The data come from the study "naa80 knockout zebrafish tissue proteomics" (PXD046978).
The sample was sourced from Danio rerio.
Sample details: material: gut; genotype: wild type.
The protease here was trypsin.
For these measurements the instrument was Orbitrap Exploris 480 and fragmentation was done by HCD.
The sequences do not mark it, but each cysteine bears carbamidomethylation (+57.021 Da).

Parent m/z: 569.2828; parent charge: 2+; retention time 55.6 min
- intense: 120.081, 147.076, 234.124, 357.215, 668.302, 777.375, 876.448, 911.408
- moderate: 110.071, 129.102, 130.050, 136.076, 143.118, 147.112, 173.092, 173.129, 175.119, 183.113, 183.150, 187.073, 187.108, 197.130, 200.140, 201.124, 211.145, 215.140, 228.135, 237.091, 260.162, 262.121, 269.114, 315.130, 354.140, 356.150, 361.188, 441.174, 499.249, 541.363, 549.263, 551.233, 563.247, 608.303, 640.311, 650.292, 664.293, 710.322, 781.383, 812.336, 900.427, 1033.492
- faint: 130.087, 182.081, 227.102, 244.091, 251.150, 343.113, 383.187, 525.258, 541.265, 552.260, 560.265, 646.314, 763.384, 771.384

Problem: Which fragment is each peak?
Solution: b7 777.375, a2 234.124, y8 876.448, imm. F 120.081, y6 664.293, b2 262.121, y5 549.263, b3 361.188, y1 175.119, prec-H2O²⁺ 560.265

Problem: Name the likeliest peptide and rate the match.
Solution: NFVLDSTEGR, probability 0.99

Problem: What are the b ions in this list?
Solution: b2, b3 and b7.

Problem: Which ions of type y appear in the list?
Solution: y1, y5, y6 and y8.